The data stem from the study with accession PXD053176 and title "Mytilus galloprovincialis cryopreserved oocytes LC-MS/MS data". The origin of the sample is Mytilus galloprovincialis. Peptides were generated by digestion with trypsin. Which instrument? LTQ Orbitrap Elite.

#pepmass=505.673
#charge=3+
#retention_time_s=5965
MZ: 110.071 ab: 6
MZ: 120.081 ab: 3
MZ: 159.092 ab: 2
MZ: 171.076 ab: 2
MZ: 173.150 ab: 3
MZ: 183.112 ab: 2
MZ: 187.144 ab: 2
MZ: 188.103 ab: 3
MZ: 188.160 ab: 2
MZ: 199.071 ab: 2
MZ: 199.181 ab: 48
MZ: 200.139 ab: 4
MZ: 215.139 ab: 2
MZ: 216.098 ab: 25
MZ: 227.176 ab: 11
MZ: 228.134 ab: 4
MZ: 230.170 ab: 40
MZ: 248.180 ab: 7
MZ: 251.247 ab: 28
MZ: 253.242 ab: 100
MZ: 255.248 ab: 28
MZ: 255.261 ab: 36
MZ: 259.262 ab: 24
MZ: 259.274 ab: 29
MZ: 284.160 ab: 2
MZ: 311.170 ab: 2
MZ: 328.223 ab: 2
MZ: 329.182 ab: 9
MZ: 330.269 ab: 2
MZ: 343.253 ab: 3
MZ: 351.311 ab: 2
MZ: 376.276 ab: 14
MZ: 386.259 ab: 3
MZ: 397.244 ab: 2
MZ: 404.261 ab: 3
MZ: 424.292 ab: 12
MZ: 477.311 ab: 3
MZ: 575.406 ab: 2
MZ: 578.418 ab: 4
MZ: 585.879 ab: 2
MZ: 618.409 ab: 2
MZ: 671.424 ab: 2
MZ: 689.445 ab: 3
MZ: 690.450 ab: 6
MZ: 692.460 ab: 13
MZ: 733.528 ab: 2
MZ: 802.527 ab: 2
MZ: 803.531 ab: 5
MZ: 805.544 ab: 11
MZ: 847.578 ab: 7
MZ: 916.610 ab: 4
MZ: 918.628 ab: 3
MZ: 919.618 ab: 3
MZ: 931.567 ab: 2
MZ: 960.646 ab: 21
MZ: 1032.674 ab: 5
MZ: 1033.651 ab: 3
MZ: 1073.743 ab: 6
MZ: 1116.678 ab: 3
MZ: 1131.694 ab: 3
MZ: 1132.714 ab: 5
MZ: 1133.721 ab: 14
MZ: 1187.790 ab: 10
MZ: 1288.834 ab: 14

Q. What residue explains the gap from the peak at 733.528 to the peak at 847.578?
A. The distance between the peaks is 114.050, which fits the residue mass of asparagine (N), 114.043.

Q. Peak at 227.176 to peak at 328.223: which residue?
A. The peaks are 101.047 apart, matching threonine (T) with residue mass 101.048.

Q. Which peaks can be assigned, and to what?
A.
m/z 199.181: a2
m/z 227.176: b2
m/z 230.170: whole tag
m/z 311.170: internal ITN-H2O
m/z 328.223: b3
m/z 329.182: internal ITN
m/z 376.276: y1
m/z 424.292: y3++
m/z 585.879: y6-NH3++
m/z 692.460: y8-H2O++
m/z 733.528: y2
m/z 847.578: y3
m/z 1073.743: y5
m/z 1187.790: y6
m/z 1288.834: y7

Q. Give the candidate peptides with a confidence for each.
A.
1. LITNLINK[TMT6plex]K[TMT6plex] (99%)

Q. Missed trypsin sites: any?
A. 1, namely after K8.